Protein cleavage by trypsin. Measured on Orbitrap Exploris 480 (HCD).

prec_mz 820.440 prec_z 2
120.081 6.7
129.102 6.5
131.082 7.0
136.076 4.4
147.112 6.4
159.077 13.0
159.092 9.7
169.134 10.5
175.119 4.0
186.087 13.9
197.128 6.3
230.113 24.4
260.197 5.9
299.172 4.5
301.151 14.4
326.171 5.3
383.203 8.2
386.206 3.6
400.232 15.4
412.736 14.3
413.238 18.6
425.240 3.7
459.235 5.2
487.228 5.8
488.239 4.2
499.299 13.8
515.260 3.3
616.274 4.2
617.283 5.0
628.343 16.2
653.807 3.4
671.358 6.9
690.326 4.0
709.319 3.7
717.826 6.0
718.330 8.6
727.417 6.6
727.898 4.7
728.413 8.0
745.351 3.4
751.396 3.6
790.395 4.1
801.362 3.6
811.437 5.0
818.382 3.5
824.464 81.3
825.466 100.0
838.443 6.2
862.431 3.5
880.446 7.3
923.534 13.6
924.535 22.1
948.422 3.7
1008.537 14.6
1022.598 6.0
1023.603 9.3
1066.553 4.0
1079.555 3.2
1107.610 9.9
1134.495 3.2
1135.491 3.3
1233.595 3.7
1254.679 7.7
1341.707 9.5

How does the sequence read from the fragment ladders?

A precursor at m/z 820.440 with charge 2+ means a neutral mass of 1638.865 Da.

y ions read from the C-terminal end; the starting point is water plus a proton (19.018):
y1 147.112: +128.094 = K
y2 260.197: +113.085 = L/I
y? 751.396: +491.199 = an unread stretch
y? 880.446: +129.050 = E
y? 1008.537: +128.091 = K
y? 1107.610: +99.073 = V
y? 1254.679: +147.069 = F
y? 1341.707: +87.028 = S
Spacing between the final y ion and MH+: 298.17 = an unread stretch

Beginning at a proton (1.007), read the b ions from the N-terminus:
b2 186.087: +185.080 = possibly A + N, or G + Q (order not shown)
b3 299.172: +113.085 = L/I
b4 386.206: +87.034 = S
b? 1233.595: +847.389 = an unread stretch
Gap from the last b ion to MH+ - H2O: 388.27 = an unread stretch

From b 1233.595, y 751.396 and the neutral mass: 344.11 = an unread stretch
From b 1233.595, y 260.197 and the neutral mass: 147.09 = F

Reading, N- to C-terminus: [185.080]LSFVKE[344.11]FLK (unresolved stretches are given as masses). Any L could be I.

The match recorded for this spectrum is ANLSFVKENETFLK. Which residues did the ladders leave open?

AN accounts for the 185.080 gap (calc. 185.080).
NET accounts for the 344.11 gap (calc. 344.133).
Its calculated mass is 1638.862 Da, and the precursor gives 1638.865.

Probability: 99%
Interpreted peaks: 120.081 (Imm-F) | 129.102 (y1-H2O) | 147.112 (y1) | 186.087 (b2) | 260.197 (y2) | 299.172 (b3) | 386.206 (b4) | 515.260 (b5-H2O) | 671.358 (y11++) | 727.898 (y12++) | 751.396 (y6) | 811.437 (precursor-H2O++) | 862.431 (y7-H2O) | 880.446 (y7) | 1008.537 (y8) | 1107.610 (y9) | 1233.595 (b11) | 1254.679 (y10) | 1341.707 (y11)
Likely co-fragmented peptide: SAAAWEQGKFNNEVVPVEVPQR, 3+, precursor 819.09. Ions: 159.077 (b2) | 175.119 (y1) | 230.113 (b3) | 301.151 (b4) | 400.232 (y3) | 487.228 (b5) | 499.299 (y4) | 616.274 (b6) | 628.343 (y5) | 824.464 (y7) | 923.534 (y8) | 1022.598 (y9)